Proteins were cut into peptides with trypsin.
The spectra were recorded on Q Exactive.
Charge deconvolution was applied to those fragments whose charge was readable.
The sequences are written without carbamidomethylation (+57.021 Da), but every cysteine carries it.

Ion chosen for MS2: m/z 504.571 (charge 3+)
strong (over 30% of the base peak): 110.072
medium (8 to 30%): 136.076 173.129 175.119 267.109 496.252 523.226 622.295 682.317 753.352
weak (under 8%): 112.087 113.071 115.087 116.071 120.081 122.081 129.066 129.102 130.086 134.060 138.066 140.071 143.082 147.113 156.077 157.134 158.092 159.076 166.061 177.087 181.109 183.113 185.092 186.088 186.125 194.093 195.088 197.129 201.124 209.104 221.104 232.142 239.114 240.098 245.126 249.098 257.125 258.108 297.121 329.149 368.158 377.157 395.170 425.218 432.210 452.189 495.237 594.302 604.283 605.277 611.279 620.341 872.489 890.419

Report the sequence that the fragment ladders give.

Precursor m/z = 504.571, charge = 3+, neutral mass = 1510.691 Da.

y ladder, read from the C-terminal end, beginning with water plus a proton (19.018):
y1 175.119: +156.101 = R
y3 425.218: +250.099 = maybe S + Y; order not shown
y4 496.252: +71.034 = A
y5 611.279: +115.027 = D
y6 682.317: +71.038 = A
y7 753.352: +71.035 = A
y8 890.419: +137.067 = H
Going from the last y ion to the whole peptide (MH+): 621.28 = a stretch that the mass alone does not identify

Here is the b series, read from the N-terminus and starting from a proton (1.007):
b2 267.109: +266.102 = maybe E + H; order not shown
b3 395.170: +128.061 = Q
b4 452.189: +57.019 = G
b5 523.226: +71.037 = A
b6 622.295: +99.069 = V

Partial sequence: (266.102 Da)QGAVHAADA(250.099 Da)R.

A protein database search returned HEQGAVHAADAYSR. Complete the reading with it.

The gap of 266.102 is HE, calculated 266.102.
The gap of 250.099 is YS, calculated 250.095.
Its calculated mass is 1510.691 Da, and the precursor gives 1510.691.

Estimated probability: 99%
Fragment assignments:
m/z 110.072: immonium H
m/z 112.087: immonium R-NH3
m/z 115.087: int AA-CO
m/z 129.066: int GA
m/z 134.060: b2(2+)
m/z 136.076: immonium Y
m/z 143.082: int AA
m/z 158.092: y1-NH3
m/z 175.119: y1
m/z 181.109: int HA-CO
m/z 186.088: int QG
m/z 209.104: int HA
m/z 239.114: a2
m/z 240.098: int EQ-H2O
m/z 245.126: y2-NH3
m/z 249.098: b2-H2O
m/z 257.125: int QGA
m/z 258.108: int EQ
m/z 267.109: b2
m/z 377.157: b3-H2O
m/z 395.170: b3
m/z 425.218: y3
m/z 452.189: b4
m/z 496.252: y4
m/z 523.226: b5
m/z 594.302: a6
m/z 604.283: b6-H2O
m/z 611.279: y5
m/z 622.295: b6
m/z 682.317: y6
m/z 753.352: y7
m/z 890.419: y8